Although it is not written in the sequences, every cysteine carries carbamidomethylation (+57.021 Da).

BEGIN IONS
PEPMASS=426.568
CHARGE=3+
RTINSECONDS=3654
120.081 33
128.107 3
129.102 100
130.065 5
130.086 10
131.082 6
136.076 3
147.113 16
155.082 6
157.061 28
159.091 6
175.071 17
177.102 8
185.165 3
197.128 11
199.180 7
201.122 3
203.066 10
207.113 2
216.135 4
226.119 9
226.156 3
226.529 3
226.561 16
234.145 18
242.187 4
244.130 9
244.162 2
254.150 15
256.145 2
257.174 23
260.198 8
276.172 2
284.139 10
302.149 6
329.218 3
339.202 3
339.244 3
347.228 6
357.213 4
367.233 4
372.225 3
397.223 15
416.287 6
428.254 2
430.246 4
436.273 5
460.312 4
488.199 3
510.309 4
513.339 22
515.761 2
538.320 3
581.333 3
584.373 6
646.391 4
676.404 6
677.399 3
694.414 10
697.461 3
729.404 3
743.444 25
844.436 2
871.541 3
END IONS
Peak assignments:
ion	m/z
y1	147.113
y2	234.145
y3	347.228
y4	460.312
y5	646.391
y6	743.444
y6++	372.225
y7	871.541
y7++	436.273
y9++	538.320
b2	203.066
y1-H2O	129.102
y1-NH3	130.086
y2-H2O	216.135
y3-H2O	329.218
a2	175.071
int PWL	397.223
int GFKP	430.246
int PWLI	510.309
imm. F	120.081
imm. W	159.091
Possible peptides: {"SDGFKPWLISK": "99%"}
Modified residues: none; Chemical formula: C61H92N14O16; Calculated mass: 1276.6816 Da; Matched intensity: 51%; Bonds covered: 8 of 10; Species: Fervidobacterium pennivorans; Peptide ends: one end was not made by the enzyme; Order taken from the database: S1-D2, G3-F4

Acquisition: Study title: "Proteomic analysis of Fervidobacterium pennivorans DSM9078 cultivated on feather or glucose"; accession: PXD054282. The specimen is from Fervidobacterium pennivorans DSM 9078. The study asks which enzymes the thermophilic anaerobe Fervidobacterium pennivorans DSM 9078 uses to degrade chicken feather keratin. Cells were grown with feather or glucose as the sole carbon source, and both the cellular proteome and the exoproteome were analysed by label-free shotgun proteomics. Sample conditions: strain: DSM 9078; genome: CP003260. Peptides were generated by digestion with trypsin. Note that the instrument was Orbitrap Exploris 480.